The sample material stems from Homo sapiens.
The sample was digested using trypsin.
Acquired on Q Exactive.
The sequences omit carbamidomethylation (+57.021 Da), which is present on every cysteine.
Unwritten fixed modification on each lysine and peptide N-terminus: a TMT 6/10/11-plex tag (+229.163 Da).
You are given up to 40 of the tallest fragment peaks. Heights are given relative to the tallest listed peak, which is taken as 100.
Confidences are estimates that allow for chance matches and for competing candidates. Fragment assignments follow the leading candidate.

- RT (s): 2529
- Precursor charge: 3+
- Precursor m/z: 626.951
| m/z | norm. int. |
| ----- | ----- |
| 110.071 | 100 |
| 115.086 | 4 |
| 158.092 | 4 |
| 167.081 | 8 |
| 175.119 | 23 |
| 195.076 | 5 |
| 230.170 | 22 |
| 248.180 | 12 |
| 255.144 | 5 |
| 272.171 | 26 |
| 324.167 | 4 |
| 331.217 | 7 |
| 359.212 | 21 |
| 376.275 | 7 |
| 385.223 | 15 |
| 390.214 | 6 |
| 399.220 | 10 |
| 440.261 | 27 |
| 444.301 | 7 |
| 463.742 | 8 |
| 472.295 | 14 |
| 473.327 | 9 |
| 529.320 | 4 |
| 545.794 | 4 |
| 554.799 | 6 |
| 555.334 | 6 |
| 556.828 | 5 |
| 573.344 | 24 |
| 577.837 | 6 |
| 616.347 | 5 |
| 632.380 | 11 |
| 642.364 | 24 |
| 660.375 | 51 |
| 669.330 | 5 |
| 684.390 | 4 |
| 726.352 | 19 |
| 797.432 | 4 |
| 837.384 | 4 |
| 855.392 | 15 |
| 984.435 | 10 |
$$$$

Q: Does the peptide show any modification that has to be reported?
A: Yes. The peptide carries the following: phosphorylation on S13.

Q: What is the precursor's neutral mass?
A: Neutral mass: 1877.831 Da; formula: (m/z − 1.00728) × 3.

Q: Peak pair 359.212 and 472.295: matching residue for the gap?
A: gap=113.083; residue=leucine or isoleucine (L/I); residue mass=113.084

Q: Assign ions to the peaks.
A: 110.071 is Imm-H, 158.092 is y1-17, 175.119 is y1, 230.170 is tag ion, 255.144 is y2-17, 272.171 is y2, 331.217 is a1, 359.212 is b1, 390.214 is b5-18^2, 399.220 is b5^2, 440.261 is y4-98, 444.301 is a2, 463.742 is b6^2, 472.295 is b2, 555.334 is b3-18, 573.344 is b3, 632.380 is a4, 642.364 is b4-18, 660.375 is b4, 669.330 is y7-98, 726.352 is y8-98, 797.432 is b5, 855.392 is y9-98, 984.435 is y10-98

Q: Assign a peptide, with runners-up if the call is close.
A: EITSHEEGGGDVS(+79.97)PR
Reliability: 0.99

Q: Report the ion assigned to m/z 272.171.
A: The annotation at m/z 272.171 is y2, which stands for the last 2 residues (PR), charge 1+.

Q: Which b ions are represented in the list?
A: b1, b2, b3, b4, b5 and b6.